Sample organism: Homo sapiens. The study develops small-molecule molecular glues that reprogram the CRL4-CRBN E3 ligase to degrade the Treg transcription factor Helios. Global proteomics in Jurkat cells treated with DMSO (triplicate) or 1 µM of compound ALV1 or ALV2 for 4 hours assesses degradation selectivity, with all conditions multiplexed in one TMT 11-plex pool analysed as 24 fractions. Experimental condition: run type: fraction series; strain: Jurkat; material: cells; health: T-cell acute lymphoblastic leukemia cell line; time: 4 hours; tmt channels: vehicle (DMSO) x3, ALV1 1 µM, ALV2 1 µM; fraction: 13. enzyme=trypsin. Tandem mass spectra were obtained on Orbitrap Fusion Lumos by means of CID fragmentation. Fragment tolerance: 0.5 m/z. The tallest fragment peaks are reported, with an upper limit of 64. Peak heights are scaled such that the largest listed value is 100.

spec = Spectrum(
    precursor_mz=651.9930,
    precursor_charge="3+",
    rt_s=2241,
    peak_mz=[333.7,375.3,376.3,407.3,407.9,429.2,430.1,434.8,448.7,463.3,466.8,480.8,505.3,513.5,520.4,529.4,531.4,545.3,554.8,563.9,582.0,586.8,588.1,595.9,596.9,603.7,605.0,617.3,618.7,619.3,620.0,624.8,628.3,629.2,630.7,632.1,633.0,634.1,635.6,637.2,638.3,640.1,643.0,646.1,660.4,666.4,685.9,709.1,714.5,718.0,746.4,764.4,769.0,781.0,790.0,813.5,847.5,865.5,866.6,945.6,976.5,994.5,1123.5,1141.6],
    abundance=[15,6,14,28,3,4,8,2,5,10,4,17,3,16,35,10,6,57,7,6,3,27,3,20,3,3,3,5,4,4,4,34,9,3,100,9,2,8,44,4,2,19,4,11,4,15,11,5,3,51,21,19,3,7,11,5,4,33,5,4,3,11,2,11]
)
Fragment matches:
- 545.3: b7++
- 718.0: b10++
- 635.6: y4
- 520.4: y3
- 865.5: y6
- 407.3: b5++
- 586.8: b8-H2O++
- 746.4: b11++ or y5-H2O
- 595.9: b8++
- 764.4: y5
- 480.8: b6++
- 333.7: b4++
- 666.4: b4
- 376.3: y1
- 1141.6: y8
- 994.5: y7
- 790.0: b12++
- 646.1: parent-H2O+++
- 463.3: y2
- 529.4: b3
- 813.5: b5
- 866.6: y6 isotope
- 660.4: b9++
- 847.5: y6-H2O
- 976.5: y7-H2O
- 1123.5: y8-H2O
Possible peptides:
1) [TMT6plex]-AVEHM[Oxidation]FETEDGSK[TMT6plex]: secure
PTMs: a TMT 6/10/11-plex tag on the N-terminus, oxidation on M5 and a TMT 6/10/11-plex tag on K13
Error: +0.8 ppm
Explained intensity: 59%
Cleavages seen: 10 of 12
From protein: Spindlin-1 (SPIN1, Q9Y657)
Location: 136-148
Organism: Homo sapiens
Neutral mass: 1952.957 Da